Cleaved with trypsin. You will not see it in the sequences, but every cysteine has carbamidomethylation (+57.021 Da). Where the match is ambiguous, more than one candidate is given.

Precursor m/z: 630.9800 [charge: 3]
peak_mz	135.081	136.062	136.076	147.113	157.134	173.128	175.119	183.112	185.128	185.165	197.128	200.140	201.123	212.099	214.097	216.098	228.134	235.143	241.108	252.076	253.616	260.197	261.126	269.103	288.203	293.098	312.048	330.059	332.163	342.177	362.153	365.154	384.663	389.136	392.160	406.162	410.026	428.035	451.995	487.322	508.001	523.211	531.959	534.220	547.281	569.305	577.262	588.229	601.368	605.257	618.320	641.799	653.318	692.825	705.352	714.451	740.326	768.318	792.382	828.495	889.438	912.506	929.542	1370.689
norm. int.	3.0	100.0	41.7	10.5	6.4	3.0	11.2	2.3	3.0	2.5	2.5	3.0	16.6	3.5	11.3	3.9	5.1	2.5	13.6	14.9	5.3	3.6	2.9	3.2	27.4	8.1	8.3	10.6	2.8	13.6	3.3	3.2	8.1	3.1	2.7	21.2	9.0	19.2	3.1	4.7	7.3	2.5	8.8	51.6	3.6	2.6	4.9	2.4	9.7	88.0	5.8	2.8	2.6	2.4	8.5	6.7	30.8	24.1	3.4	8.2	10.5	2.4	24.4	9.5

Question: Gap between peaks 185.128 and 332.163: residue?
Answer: Spacing 147.035 -> methionine (M) with oxidation, residue mass 147.035.

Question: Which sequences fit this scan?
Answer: AIM(ox)ASDLGLNPSSAGSDIR
Estimated probability: 99%
Alternatives: -

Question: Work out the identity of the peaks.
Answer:
  605.257 b6
  288.203 y2
  175.119 y1
  889.438 y9
  705.352 y7
  157.134 a2
  618.320 y6
  577.262 a6
  216.098 int SAG
  547.281 y5
  792.382 y8
  185.128 b2
  332.163 b3